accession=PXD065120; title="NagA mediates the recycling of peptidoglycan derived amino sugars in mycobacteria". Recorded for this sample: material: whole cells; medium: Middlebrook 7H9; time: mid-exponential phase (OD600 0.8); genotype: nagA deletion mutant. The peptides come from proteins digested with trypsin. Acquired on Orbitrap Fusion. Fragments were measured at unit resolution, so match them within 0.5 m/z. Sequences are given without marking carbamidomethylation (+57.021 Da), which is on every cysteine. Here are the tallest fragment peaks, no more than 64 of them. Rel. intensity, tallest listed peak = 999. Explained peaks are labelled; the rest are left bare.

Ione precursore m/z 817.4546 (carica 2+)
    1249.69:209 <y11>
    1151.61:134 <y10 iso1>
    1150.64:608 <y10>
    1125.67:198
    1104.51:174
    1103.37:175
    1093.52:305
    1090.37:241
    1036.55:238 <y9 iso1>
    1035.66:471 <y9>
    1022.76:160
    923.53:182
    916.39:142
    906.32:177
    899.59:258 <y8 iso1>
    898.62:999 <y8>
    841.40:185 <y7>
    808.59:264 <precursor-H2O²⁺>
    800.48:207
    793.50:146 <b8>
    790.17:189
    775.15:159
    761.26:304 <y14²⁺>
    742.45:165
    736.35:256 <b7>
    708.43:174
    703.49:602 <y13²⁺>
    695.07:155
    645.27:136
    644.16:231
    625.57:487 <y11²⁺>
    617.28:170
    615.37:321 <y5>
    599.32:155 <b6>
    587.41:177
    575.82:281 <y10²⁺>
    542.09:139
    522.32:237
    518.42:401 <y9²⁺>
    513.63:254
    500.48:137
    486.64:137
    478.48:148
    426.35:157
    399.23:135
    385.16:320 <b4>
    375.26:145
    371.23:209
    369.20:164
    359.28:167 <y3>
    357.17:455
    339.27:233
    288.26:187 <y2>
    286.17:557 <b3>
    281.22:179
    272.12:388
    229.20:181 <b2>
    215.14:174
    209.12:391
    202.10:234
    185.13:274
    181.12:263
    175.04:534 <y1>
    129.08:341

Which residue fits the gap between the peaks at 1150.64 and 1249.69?
The spacing of 99.05 matches valine (V), whose residue mass is 99.07.

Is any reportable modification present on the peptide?
None.

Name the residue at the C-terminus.
Arginine (R)

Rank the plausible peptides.
IDGVVDHGLLQQAIR [99%]

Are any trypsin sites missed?
None were missed.

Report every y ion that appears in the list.
y1, y2, y3, y5, y7, y8, y9, y10, y11, y13 and y14.

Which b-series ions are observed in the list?
b2, b3, b4, b6, b7 and b8.